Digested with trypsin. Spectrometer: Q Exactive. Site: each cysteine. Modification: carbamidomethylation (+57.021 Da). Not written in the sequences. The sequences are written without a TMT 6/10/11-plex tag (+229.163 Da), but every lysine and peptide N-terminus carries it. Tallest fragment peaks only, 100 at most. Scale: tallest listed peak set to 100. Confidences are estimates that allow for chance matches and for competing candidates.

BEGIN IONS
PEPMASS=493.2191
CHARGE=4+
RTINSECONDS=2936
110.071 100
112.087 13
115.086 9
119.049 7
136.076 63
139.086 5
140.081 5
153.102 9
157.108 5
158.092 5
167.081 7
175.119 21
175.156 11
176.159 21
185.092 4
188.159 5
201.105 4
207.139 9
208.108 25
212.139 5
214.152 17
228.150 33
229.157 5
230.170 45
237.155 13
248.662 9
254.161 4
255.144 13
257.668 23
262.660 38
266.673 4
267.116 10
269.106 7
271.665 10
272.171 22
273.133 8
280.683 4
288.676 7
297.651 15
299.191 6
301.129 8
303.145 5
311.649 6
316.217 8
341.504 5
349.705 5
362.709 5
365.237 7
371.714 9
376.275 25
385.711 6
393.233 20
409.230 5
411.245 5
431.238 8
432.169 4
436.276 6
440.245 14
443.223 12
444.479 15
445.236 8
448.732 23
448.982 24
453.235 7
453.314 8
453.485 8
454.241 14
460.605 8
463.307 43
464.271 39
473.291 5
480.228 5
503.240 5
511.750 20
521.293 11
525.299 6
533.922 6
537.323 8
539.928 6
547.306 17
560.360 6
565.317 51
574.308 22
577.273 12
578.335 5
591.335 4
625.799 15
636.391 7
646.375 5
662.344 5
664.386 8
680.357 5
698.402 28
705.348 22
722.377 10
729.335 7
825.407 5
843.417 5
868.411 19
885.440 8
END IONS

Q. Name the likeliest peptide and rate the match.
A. S[Phospho]RS[Phospho]PMHYMYRPR (firm, 99%)

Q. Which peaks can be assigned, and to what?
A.
110.071,immonium H
136.076,immonium Y
230.170,cleaved tag
228.150,b2-H3PO4++
705.348,y5-NH3
574.308,y4-NH3
272.171,y2
175.119,y1
511.750,y7++
868.411,y6-NH3
625.799,y9++
255.144,y2-NH3
112.087,immonium R-NH3
443.223,y6++
577.273,y8++
722.377,y5
885.440,y6
311.649,b3-H3PO4++
157.108,y1-H2O
503.240,y7-NH3++
341.504,y7+++
158.092,y1-NH3
411.245,y3-NH3
254.161,y2-H2O
591.335,y4
432.169,MHY internal

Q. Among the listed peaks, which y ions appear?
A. y1, y2, y4, y5, y6, y7, y8 and y9.

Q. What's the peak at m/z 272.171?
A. Ion: y2. m/z: 272.171. Corresponds to the last 2 residues (PR), charge 1+.

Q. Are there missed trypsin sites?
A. Missed cleavages: 1; C-terminal to R2.